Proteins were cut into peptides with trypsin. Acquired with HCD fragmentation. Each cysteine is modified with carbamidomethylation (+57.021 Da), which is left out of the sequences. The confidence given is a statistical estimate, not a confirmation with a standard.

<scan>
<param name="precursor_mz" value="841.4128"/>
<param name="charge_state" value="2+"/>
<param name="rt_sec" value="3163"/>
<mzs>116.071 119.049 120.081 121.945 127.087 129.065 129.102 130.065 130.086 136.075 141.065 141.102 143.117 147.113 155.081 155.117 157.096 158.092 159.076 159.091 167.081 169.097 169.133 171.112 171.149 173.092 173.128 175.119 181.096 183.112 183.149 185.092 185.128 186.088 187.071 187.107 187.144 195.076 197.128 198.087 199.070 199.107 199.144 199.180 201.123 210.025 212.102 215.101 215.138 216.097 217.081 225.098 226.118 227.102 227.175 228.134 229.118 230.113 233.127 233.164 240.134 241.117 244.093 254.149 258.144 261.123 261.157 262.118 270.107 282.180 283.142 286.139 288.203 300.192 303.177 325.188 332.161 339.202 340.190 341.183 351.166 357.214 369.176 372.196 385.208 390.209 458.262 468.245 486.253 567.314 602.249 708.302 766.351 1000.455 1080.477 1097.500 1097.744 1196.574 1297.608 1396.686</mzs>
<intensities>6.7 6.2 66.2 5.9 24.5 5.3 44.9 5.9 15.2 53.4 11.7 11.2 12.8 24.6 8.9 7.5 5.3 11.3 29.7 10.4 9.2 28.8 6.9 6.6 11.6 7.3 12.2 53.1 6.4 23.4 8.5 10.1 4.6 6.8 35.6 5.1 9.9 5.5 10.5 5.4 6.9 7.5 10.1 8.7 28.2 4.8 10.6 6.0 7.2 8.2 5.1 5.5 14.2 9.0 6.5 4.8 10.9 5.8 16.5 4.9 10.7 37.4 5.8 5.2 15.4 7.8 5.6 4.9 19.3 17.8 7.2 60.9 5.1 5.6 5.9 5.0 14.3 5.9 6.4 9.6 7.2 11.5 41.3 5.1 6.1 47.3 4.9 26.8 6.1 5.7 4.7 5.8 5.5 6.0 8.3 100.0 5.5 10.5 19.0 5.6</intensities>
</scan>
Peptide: [+27.9949]-SAVVTVPAYFNDSQR, 0.70
Measured neutral mass: 1680.811 Da
Labelled peaks: 120.081 [imm(F)], 136.075 [imm(Y)], 141.102 [int. PA-CO], 143.117 [int. AV-CO], 158.092 [y1-NH3+], 159.076 [a2+], 169.097 [int. PA], 169.133 [int. VP-CO], 171.112 [int. AV], 171.149 [int. VV-CO], 173.128 [int. VT-CO], 175.119 [y1+], 183.112 [int. VT-H2O], 187.071 [b2+], 197.128 [int. VP], 198.087 [int. SQ-H2O], 199.144 [int. VV], 201.123 [int. VT], 216.097 [int. SQ], 258.144 [a3+], 262.118 [int. FN], 282.180 [int. VVT-H2O], 286.139 [b3+], 300.192 [int. VVT], 303.177 [y2+], 332.161 [int. PAY], 357.214 [a4+], 372.196 [y3-H2O+], 385.208 [b4+], 390.209 [y3+], 458.262 [a5+], 468.245 [b5-H2O+], 486.253 [b5+], 567.314 [b6-H2O+], 602.249 [y5-NH3+], 708.302 [int. PAYFND], 766.351 [y6+], 1000.455 [y8+], 1080.477 [y9-NH3+], 1097.500 [y9+], 1196.574 [y10+], 1297.608 [y11+], 1396.686 [y12+]